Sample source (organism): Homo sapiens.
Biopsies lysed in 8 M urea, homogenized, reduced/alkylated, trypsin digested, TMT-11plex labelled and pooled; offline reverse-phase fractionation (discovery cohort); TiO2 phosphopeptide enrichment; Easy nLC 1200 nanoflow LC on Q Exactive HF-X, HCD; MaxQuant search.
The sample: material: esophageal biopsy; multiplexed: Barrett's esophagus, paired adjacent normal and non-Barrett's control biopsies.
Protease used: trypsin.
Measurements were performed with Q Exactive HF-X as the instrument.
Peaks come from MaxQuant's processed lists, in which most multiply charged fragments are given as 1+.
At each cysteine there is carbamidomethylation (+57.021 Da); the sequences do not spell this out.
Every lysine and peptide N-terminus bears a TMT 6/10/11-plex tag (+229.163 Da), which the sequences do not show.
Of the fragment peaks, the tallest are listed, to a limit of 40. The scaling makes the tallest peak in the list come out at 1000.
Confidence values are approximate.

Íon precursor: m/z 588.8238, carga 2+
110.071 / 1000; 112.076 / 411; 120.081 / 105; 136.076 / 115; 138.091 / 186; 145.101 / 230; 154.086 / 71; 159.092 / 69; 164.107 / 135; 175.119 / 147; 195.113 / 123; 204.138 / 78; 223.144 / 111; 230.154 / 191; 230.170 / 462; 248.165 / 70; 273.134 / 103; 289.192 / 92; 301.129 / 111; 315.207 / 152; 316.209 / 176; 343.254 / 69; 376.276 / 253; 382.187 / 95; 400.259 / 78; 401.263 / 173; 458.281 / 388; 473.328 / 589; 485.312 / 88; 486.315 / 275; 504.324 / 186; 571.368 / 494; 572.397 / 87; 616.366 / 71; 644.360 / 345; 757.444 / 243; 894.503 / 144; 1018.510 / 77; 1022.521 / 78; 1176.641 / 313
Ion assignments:
y1 +R 175.119
b3 +VWE 644.360
a3 616.366
p 1176.641
imm W 159.092
tag ion 230.170
Top hit: VWEMLNR - tentative